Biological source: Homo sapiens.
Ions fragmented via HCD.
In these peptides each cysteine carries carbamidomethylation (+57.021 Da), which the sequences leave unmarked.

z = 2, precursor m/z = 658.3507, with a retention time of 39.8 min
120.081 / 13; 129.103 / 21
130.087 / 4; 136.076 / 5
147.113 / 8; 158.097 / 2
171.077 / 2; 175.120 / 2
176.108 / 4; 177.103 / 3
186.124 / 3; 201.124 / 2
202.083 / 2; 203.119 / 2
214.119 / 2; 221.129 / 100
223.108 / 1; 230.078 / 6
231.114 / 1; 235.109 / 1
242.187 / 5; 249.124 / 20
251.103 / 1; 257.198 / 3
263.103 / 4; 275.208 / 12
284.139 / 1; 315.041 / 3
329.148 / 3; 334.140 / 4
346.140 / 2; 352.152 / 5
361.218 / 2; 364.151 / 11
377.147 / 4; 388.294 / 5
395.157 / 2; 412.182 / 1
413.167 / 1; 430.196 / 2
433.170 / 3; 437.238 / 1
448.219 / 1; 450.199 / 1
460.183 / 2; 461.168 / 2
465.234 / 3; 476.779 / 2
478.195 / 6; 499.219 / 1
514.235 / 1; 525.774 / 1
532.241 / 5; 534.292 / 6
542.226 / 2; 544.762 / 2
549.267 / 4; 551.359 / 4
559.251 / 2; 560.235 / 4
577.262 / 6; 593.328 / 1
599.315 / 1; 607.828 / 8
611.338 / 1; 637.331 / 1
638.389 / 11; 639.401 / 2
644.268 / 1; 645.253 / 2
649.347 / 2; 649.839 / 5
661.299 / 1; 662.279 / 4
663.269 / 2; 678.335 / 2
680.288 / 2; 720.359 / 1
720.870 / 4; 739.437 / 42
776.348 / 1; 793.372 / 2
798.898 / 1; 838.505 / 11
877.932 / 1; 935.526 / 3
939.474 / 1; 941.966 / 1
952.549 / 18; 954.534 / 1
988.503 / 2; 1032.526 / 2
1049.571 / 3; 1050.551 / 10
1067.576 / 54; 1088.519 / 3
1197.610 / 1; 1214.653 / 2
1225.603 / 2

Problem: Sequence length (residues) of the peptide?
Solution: It has 11 residues.

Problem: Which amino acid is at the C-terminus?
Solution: K, lysine.

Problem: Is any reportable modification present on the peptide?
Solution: Modifications to report: none.

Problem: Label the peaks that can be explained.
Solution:
m/z 147.113: y1 +K
m/z 275.208: y2 +K
m/z 388.294: y3 +L
m/z 551.359: y4 +Y
m/z 638.389: y5 +S
m/z 739.437: y6 +T
m/z 838.505: y7 +V
m/z 952.549: y8 +N
m/z 476.779: y8(2+)
m/z 1067.576: y9 +D
m/z 534.292: y9(2+)
m/z 1214.653: y10 +F
m/z 607.828: y10(2+)
m/z 249.124: b2 +TF
m/z 364.151: b3 +D
m/z 478.195: b4 +N
m/z 577.262: b5 +V
m/z 129.103: y1-18
m/z 130.087: y1-17
m/z 257.198: y2-18
m/z 361.218: y6-18(2+)
m/z 935.526: y8-17
m/z 1049.571: y9-18
m/z 1050.551: y9-17
m/z 525.774: y9-17(2+)
m/z 1197.610: y10-17
m/z 599.315: y10-17(2+)
m/z 231.114: b2-18
m/z 346.140: b3-18
m/z 460.183: b4-18
m/z 461.168: b4-17
m/z 559.251: b5-18
m/z 560.235: b5-17
m/z 221.129: a2
m/z 450.199: a4
m/z 549.267: a5
m/z 649.347: prec-18(2+)
m/z 649.839: prec-17(2+)
m/z 186.124: NV-28 internal
m/z 201.124: VT internal
m/z 202.083: DN-28 internal
m/z 214.119: NV internal
m/z 223.108: SY-28 internal
m/z 230.078: DN internal
m/z 235.109: FD-28 internal
m/z 242.187: LK internal
m/z 251.103: SY internal
m/z 263.103: FD internal
m/z 329.148: DNV internal
m/z 334.140: TSY-18 internal
m/z 352.152: TSY internal
m/z 377.147: FDN internal
m/z 430.196: DNVT internal
m/z 465.234: TSYL internal
m/z 120.081: imm(F)
m/z 136.076: imm(Y)

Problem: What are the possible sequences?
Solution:
1) TFDNVTSYLKK [99%]